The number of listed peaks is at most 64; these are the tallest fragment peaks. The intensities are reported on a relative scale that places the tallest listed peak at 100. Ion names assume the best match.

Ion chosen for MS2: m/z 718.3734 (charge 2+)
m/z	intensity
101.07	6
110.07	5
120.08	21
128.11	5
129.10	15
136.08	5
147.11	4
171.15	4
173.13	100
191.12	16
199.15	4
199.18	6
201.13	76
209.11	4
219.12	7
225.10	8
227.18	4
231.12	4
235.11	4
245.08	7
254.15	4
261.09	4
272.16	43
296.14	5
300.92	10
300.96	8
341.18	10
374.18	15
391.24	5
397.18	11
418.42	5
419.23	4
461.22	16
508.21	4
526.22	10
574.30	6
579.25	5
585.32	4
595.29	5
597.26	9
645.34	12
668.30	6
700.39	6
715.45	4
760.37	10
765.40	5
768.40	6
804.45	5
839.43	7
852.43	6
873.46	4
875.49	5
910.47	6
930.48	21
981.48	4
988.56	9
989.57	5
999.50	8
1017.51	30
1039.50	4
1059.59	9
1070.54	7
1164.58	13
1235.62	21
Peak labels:
374.18  y3
461.22  y4
574.30  y5
645.34  y6
760.37  y7
873.46  y8
930.48  y9
1017.51  y10
1164.58  y11
1235.62  y12
201.13  b2
272.16  b3
419.23  b4
219.12  y2-H2O
999.50  y10-H2O
254.15  b3-H2O
173.13  a2
391.24  a4
209.11  internal HA
225.10  internal SH
235.11  internal FS
296.14  internal SHA
110.07  imm. H
120.08  imm. F
Top candidate: TVAFSGLDALSHAF
Estimated confidence: very high
Competing matches: none found
Modifications: none
Chemical formula: C66H98N16O20
Calculated mass: 1434.7143 Da
Backbone bonds with an ion: 10 of 13
From protein: Aldehyde-alcohol dehydrogenase (adhE, A0AB35G039)
Location: 681-694
Protein's organism: Leuconostoc gelidum
Order not shown by the fragments: T1-V2, H12-F14

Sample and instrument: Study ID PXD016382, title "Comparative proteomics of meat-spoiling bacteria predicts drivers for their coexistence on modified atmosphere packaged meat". Recorded for this sample: material: bacterial cells; medium: meat simulation medium; time: exponential growth phase. Enzyme: trypsin. These are HCD spectra acquired on Q Exactive HF-X.